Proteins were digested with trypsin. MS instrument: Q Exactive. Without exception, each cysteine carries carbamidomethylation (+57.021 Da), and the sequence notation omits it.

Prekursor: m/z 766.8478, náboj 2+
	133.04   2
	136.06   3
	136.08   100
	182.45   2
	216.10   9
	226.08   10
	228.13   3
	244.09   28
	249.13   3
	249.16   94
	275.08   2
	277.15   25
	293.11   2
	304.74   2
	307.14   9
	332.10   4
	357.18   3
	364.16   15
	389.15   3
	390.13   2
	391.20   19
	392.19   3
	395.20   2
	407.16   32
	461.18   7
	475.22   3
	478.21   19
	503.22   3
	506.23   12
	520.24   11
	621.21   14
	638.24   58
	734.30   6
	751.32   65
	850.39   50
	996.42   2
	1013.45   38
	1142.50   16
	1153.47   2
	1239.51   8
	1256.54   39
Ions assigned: 133.04 is Imm-C(cam) | 136.08 is Imm-Y | 216.10 is internal NE-CO | 226.08 is internal NE-H2O | 228.13 is internal IN | 244.09 is internal NE | 249.16 is a2 | 275.08 is internal CN | 277.15 is b2 | 293.11 is internal EY | 307.14 is y2 | 332.10 is internal CNG | 357.18 is internal INE | 364.16 is y3 | 389.15 is internal NEY-H2O | 391.20 is b3 | 407.16 is internal NEY | 461.18 is y4-NH3 | 478.21 is y4 | 503.22 is b4-NH3 | 506.23 is internal NEYV | 520.24 is b4 | 621.21 is y5-NH3 | 638.24 is y5 | 734.30 is y6-NH3 | 751.32 is y6 | 850.39 is y7 | 996.42 is y8-NH3 | 1013.45 is y8 | 1142.50 is y9 | 1239.51 is y10-NH3 | 1256.54 is y10
Matches:
* YINEYVICNGCK (0.99)
Mods: only the fixed ones
Monoisotopic mass: 1531.6799 Da
Explained intensity: 97%
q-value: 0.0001
Observed mass: 1531.681 Da
Order not shown by the fragments: Y1-I2, C11-K12